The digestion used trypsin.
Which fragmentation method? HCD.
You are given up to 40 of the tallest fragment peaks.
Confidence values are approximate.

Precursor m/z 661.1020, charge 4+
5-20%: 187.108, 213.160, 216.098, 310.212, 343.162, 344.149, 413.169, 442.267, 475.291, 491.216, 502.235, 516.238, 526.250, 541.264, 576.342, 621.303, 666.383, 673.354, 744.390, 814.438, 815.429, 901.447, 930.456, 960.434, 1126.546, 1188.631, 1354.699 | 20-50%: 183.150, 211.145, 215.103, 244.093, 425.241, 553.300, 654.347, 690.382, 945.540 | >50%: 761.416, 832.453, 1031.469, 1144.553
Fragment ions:
* 475.291 = y_4
* 576.342 = y_5 +T
* 690.382 = y_6 +N
* 761.416 = y_7 +A
* 832.453 = y_8 +A
* 945.540 = y_9 +L
* 1188.631 = y_11 +DQ
* 215.103 = b_2 +VD
* 344.149 = b_3 +E
* 491.216 = b_4 +F
* 960.434 = b_8
* 1031.469 = b_9 +A
* 516.238 = b_9++
* 1144.553 = b_10 +L
* 621.303 = b_11++ +P
* 1354.699 = b_12 +I
* 673.354 = y_6-NH3
* 744.390 = y_7-NH3
* 814.438 = y_8-H2O
* 815.429 = y_8-NH3
* 1126.546 = b_10-H2O
* 187.108 = a_2
* 183.150 = int LP-CO
* 211.145 = int LP
* 213.160 = int IV
* 216.098 = int NT
* 244.093 = int DQ
* 310.212 = int PIV
* 343.162 = int VDQ
* 413.169 = int PEDA
* 425.241 = int PIVD
* 526.250 = int PEDAL
* 553.300 = int PIVDQ
* 666.383 = int PIVDQL
Rank 1: VDEFKPEDALPIVDQLAANTNTLK - near certain
Formula: C117H189N29O40; Theoretical neutral mass: 2640.3647 Da; Precursor mass error: +5.4 ppm; Cleavages seen: 15 of 23; Observed mass: 2640.379 Da; Stretches of unproven order: V1-D2, K5-D8, D14-Q15, N21-K24